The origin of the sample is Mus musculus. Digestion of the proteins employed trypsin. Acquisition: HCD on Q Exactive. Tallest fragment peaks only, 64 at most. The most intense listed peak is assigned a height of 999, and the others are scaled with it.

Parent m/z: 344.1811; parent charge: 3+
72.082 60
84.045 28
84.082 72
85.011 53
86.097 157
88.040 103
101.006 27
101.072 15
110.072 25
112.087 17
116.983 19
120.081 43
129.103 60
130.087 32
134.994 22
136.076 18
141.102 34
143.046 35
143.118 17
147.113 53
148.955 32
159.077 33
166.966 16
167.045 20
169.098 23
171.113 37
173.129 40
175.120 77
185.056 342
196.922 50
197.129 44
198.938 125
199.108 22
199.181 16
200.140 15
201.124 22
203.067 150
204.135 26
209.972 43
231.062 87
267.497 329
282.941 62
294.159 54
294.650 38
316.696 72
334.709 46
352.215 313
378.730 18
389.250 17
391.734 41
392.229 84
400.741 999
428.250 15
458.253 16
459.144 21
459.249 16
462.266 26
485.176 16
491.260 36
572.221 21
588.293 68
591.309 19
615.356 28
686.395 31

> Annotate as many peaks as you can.
175.120 (y1), 389.250 (y3), 316.696 (y5^2+), 352.215 (y6^2+), 400.741 (y7^2+), 267.497 (y7^3+), 458.253 (y8^2+), 231.062 (b2), 615.356 (y5-NH3), 686.395 (y6-NH3), 391.734 (y7-H2O^2+), 392.229 (y7-NH3^2+), 88.040 (a1), 203.067 (a2), 141.102 (int(PA-CO)), 159.077 (int(AS)), 169.098 (int(PA)), 86.097 (imm. L/I), 112.087 (imm. R-NH3)

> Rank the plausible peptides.
DDPASRLTR
Probability correct: 99%